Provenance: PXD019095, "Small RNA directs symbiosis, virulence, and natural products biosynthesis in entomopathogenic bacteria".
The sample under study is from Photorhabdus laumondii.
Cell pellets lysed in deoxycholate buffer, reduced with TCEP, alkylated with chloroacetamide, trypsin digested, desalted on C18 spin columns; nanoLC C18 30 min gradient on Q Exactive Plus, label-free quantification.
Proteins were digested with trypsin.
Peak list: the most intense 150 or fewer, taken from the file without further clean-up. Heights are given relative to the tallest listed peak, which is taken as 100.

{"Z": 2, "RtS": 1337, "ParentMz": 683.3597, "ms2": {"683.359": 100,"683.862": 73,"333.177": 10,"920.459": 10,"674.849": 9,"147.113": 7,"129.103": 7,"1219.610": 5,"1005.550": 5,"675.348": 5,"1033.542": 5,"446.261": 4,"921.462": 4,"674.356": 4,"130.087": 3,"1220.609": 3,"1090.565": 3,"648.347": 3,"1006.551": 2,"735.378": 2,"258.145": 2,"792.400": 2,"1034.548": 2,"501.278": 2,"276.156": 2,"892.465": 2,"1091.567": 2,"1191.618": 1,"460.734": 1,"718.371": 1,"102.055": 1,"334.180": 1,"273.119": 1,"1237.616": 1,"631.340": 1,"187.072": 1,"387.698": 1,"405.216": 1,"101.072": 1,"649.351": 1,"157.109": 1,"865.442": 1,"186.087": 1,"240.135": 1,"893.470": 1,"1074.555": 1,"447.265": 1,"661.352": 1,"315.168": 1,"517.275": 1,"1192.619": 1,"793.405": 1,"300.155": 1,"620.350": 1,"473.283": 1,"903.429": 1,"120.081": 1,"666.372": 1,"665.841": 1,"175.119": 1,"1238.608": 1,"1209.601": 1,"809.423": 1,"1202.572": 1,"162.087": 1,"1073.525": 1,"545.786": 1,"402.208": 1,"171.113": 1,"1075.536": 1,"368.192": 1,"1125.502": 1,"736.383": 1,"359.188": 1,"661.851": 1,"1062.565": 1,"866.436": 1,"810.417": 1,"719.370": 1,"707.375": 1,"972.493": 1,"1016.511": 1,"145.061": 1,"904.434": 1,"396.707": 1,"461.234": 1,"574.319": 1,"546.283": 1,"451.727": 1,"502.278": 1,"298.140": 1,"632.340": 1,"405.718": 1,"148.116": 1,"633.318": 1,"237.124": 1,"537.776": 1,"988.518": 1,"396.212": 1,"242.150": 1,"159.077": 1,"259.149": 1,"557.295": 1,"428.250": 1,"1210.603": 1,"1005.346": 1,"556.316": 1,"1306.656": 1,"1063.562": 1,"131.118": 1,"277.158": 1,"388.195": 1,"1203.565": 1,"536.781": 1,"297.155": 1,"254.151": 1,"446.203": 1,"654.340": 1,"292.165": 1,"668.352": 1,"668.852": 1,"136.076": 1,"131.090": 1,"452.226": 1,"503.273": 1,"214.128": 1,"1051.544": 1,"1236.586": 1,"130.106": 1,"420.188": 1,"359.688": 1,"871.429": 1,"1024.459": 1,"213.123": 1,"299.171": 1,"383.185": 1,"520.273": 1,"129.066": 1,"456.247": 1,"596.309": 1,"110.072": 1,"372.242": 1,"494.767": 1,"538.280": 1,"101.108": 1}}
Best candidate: RGTSVFSGQIGEK
Chance of being right: 0.99
Chemical formula: C58H96N18O20
Mass error: +0.0 ppm
Backbone bonds with an ion: 12 of 12
Species: Photorhabdus laumondii
Residues whose order the peaks leave open: none
Assignments: 147.11 y1; 276.16 y2; 333.18 y3; 446.26 y4; 574.32 y5; 631.34 y6; 718.37 y7; 865.44 y8; 1051.54 y10; 1209.60 y12; 214.13 b2; 402.21 b4; 501.28 b5; 648.35 b6; 735.38 b7; 368.19 b7²⁺; 792.40 b8; 396.71 b8²⁺; 920.46 b9; 460.73 b9²⁺; 1033.54 b10; 517.28 b10²⁺; 1090.57 b11; 545.79 b11²⁺; 1219.61 b12; 129.10 y1-H2O; 130.09 y1-NH3; 258.15 y2-H2O; 315.17 y3-H2O; 428.25 y4-H2O; 557.30 y5-NH3; 596.31 y12-H2O²⁺; 359.19 b7-H2O²⁺; 387.70 b8-H2O²⁺; 903.43 b9-NH3; 451.73 b9-H2O²⁺; 1016.51 b10-NH3; 536.78 b11-H2O²⁺; 1202.57 b12-NH3; 473.28 a5; 620.35 a6; 707.38 a7; 892.47 a9; 1005.55 a10; 1062.57 a11; 1191.62 a12; 674.36 precursor-H2O²⁺; 674.85 precursor-NH3²⁺; 683.36 precursor²⁺; 145.06 int SG; 159.08 int GT; 171.11 int IG; 186.09 int GQ; 187.07 int GE; 242.15 int QI; 273.12 int SGQ; 299.17 int GQI; 300.16 int IGE; 334.18 int SVF; 420.19 int FSGQ; 101.07 imm(Q); 101.11 imm(K); 102.06 imm(E); 120.08 imm(F); 130.11 y1-H2O iso1; 131.09 y1-NH3 iso1; 148.12 y1 iso1; 259.15 y2-H2O iso1; 277.16 y2 iso1; 359.69 b7-H2O²⁺ iso1; 388.20 b8-H2O²⁺ iso1; 447.27 y4 iso1; 452.23 b9-H2O²⁺ iso1; 461.23 b9²⁺ iso1; 502.28 b5 iso1; 503.27 b5 iso2; 546.28 b11²⁺ iso1; 632.34 y6 iso1; 649.35 b6 iso1; 675.35 precursor-NH3²⁺ iso1; 683.86 precursor²⁺ iso1; 719.37 y7 iso1; 736.38 b7 iso1; 793.41 b8 iso1; 866.44 y8 iso1; 893.47 a9 iso1; 904.43 b9-NH3 iso1; 921.46 b9 iso1; 1006.55 a10 iso1; 1034.55 b10 iso1; 1063.56 a11 iso1; 1091.57 b11 iso1; 1192.62 a12 iso1; 1203.57 b12-NH3 iso1; 1210.60 y12 iso1; 1220.61 b12 iso1